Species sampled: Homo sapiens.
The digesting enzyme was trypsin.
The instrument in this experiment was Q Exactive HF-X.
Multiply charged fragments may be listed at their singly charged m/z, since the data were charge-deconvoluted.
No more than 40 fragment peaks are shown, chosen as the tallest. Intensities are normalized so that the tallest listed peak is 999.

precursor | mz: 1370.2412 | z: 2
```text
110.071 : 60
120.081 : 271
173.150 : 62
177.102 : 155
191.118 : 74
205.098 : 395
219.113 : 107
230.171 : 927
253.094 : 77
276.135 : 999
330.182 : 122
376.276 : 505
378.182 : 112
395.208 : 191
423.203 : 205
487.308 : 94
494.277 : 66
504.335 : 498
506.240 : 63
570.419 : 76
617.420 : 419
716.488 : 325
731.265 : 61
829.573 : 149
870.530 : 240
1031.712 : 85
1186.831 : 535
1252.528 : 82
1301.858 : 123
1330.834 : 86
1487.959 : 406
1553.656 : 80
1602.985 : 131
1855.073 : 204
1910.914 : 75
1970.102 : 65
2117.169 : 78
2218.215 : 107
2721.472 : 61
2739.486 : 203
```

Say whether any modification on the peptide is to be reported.
Yes. To be listed: a TMT 6/10/11-plex tag on K15 and a TMT 6/10/11-plex tag on K20.

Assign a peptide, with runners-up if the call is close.
GFAFVTFDDHDSVDK[+229.1629]IVIQK[+229.1629], confident, 99%

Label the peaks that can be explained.
y1 376.28
y2 504.34
y3 617.42
y4 716.49
y5 829.57
y6 1186.83
y7 1301.86
y9 1487.96
y10 1602.99
y11++ 870.53
y12 1855.07
y13 1970.10
y14 2117.17
y15 2218.22
b2 205.10
b3 276.14
b4 423.20
b11 1252.53
b14 1553.66
b15 1910.91
y2-NH3 487.31
a2 177.10
a4 395.21
prec 2739.49
FA-CO internal 191.12
FA internal 219.11
DH internal 253.09
K[+229.1629]IV internal 570.42
Imm-H 110.07
Imm-F 120.08
whole tag 230.17

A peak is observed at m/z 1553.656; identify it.
The peak at m/z 1553.656 is the ion b14, which here means the first 14 residues (GFAFVTFDDHDSVD), charge 1+.

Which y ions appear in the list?
y1, y2, y3, y4, y5, y6, y7, y9, y10, y11, y12, y13, y14 and y15.

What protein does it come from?
Heterogeneous nuclear ribonucleoprotein A1 (HNRNPA1, P09651), residues 147 to 166; it is shared, with other genes numbering 2.